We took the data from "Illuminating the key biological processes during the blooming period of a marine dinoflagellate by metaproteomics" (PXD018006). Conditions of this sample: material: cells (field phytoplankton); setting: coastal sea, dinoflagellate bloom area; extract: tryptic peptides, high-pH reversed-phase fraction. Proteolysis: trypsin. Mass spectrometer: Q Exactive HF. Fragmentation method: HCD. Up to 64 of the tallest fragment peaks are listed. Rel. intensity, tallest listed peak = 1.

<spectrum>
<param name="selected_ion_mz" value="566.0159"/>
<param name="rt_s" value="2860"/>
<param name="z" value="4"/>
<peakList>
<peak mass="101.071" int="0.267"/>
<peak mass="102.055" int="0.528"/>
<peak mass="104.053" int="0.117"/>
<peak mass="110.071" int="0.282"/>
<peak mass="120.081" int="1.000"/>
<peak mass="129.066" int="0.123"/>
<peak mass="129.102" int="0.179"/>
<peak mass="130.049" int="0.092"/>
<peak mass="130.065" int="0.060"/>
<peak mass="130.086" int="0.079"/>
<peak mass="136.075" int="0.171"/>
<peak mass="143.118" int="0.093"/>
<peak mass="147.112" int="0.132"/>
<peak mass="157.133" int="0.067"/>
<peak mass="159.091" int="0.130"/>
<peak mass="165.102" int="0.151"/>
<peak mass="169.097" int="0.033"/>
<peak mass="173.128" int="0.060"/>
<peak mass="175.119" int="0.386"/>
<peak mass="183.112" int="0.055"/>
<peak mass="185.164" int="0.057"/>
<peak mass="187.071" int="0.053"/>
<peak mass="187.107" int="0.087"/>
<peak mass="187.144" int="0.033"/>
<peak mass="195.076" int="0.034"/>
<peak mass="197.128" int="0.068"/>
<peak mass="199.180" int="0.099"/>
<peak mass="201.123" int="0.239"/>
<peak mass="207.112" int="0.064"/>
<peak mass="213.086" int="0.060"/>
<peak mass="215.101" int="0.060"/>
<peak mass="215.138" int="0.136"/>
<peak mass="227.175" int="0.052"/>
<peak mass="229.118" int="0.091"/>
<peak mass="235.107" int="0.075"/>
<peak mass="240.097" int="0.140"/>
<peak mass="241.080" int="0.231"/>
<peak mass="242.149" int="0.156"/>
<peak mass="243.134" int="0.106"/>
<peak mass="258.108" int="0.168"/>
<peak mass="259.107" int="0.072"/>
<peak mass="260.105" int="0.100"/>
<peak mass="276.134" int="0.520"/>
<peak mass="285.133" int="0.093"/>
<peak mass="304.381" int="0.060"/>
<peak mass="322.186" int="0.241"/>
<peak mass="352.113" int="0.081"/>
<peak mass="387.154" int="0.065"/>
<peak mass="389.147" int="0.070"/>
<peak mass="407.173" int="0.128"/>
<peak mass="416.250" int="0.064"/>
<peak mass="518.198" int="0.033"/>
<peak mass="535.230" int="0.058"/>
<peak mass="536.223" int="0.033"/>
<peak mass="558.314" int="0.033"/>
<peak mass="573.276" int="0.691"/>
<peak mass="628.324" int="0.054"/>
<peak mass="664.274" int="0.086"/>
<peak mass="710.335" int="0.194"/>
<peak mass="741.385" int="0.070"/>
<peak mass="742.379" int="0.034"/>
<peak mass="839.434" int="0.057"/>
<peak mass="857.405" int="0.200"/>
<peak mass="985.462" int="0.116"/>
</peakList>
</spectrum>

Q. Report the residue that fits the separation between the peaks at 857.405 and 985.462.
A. Subtraction gives 128.057, which matches the residue mass of glutamine (Q) (128.059).

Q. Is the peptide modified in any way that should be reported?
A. No, none to report.

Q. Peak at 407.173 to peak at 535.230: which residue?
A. The peaks are 128.057 apart, matching glutamine (Q) with residue mass 128.059.

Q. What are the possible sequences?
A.
#1 FQMQEEQELLQFHPWDR (firm)

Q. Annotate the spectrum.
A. Q immonium 101.07; E immonium 102.06; M immonium 104.05; H immonium 110.07; F immonium 120.08; W immonium 159.09; y1 175.12; LL-CO internal 199.18; EL-CO internal 215.14; LL internal 227.18; QE-H2O internal 240.10; LQ internal 242.15; EL internal 243.13; QE internal 258.11; b2-NH3 259.11; QM internal 260.11; b2 276.13; FH internal 285.13; MQE internal 389.15; b3 407.17; b4 535.23; HPWD internal 536.22; y4 573.28; b5 664.27; y5 710.34; y6 857.41; y7 985.46

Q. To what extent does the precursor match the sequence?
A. Using the theoretical m/z of 566.0166, one obtains an error of -1.2 ppm.

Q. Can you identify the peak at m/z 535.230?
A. The signal at m/z 535.230 is annotated b4: the first 4 residues (FQMQ), charge 1+.